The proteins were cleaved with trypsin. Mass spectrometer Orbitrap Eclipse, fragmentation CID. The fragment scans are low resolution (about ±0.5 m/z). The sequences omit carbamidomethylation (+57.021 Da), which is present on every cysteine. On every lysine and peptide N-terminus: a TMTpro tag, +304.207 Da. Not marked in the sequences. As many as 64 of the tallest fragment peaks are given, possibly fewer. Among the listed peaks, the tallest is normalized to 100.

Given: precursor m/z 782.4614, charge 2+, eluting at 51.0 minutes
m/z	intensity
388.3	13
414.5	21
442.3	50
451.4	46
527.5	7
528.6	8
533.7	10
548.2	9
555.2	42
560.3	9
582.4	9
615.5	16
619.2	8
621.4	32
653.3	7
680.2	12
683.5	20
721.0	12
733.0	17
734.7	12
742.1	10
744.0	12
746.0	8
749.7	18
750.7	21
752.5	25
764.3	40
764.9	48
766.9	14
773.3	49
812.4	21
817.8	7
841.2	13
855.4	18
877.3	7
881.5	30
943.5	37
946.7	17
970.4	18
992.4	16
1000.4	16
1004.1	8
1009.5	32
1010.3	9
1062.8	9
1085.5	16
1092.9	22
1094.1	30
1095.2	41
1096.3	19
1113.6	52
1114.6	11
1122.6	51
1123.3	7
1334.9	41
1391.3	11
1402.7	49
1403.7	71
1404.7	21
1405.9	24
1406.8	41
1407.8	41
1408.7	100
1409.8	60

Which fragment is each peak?
451.4 [y1], 621.4 [y3], 752.5 [y4], 881.5 [y5], 1009.5 [y6], 1122.6 [y7], 442.3 [b1], 555.2 [b2], 683.5 [b3], 812.4 [b4], 943.5 [b5], 1113.6 [b7], 527.5 [a2], 773.3 [precursor-H2O++], 1114.6 [b7 iso1]

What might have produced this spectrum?
HLQEMGLK
Assignment confidence: confident
Close rivals: none

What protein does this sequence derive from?
Alanine--glyoxylate aminotransferase (Agxt, O35423), residues 323 to 330.

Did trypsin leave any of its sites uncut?
The peptide contains none.